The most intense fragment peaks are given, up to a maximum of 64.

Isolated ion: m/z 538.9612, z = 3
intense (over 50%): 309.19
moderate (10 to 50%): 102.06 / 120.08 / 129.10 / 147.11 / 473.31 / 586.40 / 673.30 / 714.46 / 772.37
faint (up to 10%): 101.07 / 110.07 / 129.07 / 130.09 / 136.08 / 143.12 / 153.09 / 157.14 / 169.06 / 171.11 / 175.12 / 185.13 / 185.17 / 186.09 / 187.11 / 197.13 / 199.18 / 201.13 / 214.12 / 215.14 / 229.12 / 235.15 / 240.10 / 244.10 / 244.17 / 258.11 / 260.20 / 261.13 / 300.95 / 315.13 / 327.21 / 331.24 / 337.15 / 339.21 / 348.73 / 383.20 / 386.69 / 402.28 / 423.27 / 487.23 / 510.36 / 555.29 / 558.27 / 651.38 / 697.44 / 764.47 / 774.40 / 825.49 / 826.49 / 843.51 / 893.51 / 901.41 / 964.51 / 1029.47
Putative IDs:
#1 NRSEADVEQIAAALK (firm, 99%)
Molecular formula: C67H115N21O25; Monoisotopic mass: 1613.8373 Da; Mass error: +15.1 ppm; Explained intensity: 46%; Bond coverage: 11 of 14; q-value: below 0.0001; Source protein: FadR family transcriptional regulator (CKN69_03040, A0A2R8A4G6); Species: Carnobacterium divergens; Observed mass: 1613.862 Da
Assignments:
y1	147.11
y2	260.20
y3	331.24
y4	402.28
y5	473.31
y6	586.40
y7	714.46
y8	843.51
b4	487.23
b5	558.27
b6	673.30
b6²⁺	337.15
b7	772.37
b7²⁺	386.69
b8	901.41
b9	1029.47
y1-H2O	129.10
y1-NH3	130.09
y7-NH3	697.44
y8-H2O	825.49
y8-NH3	826.49
AAA internal	214.12
IAAA internal	327.21
immonium Q	101.07
immonium E	102.06
Another precursor seems to contribute: ANELEVYLK, charge 2, m/z 539.80; its peaks: b2 186.09, b3 315.13, y3 423.27, y5 651.38, y6 764.47, y7 893.51

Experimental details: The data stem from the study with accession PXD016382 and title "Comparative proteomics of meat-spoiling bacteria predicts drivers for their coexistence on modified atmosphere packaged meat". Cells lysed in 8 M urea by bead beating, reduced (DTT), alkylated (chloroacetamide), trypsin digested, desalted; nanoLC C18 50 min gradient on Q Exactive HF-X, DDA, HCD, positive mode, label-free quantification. Recorded for this sample: material: bacterial cells; medium: meat simulation medium; time: exponential growth phase. Protease for the digest: trypsin. Tandem mass spectra were obtained on Q Exactive HF-X by means of HCD fragmentation.